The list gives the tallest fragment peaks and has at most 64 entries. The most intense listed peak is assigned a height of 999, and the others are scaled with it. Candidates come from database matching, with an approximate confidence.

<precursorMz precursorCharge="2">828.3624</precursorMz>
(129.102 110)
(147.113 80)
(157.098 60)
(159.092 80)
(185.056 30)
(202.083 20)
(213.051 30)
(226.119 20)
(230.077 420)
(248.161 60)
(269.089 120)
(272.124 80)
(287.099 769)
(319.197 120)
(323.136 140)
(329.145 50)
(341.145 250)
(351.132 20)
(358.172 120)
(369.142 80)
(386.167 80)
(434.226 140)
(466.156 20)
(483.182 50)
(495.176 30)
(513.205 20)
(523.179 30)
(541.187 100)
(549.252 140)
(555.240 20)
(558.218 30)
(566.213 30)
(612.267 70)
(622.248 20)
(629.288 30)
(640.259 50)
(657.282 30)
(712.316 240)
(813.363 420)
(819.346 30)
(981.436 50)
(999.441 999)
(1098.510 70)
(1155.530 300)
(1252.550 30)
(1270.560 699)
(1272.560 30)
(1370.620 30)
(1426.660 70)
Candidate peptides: {"DNGVDGVWTYDDATK": "99%"}
Precursor mass error: -0.5 ppm; Explained intensity: 88%; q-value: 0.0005; Source protein: Immunoglobulin G-binding protein G (spg, P06654); Position in protein: 332-346; Taxon: Streptococcus sp.; Order taken from the database: D1-N2
Ion assignments: 147.11 (y1); 248.16 (y2); 319.20 (y3); 434.23 (y4); 549.25 (y5); 712.32 (y6); 813.36 (y7); 999.44 (y8); 1098.51 (y9); 1155.53 (y10); 1270.56 (y11); 1426.66 (y13); 230.08 (b2); 287.10 (b3); 386.17 (b4); 558.22 (b6); 657.28 (b7); 129.10 (y1-H2O); 981.44 (y8-H2O); 1252.55 (y11-H2O); 213.05 (b2-NH3); 269.09 (b3-H2O); 369.14 (b4-NH3); 483.18 (b5-H2O); 541.19 (b6-NH3); 640.26 (b7-NH3); 202.08 (a2); 358.17 (a4); 629.29 (a7); 157.10 (internal GV); 272.12 (internal GVD); 329.15 (internal GVDG); 495.18 (internal TYDD); 159.09 (W immonium)

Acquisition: Origin (species): Mus musculus. Experimental condition: material: brain. The peptides result from digestion with trypsin. Acquisition was done on Q Exactive.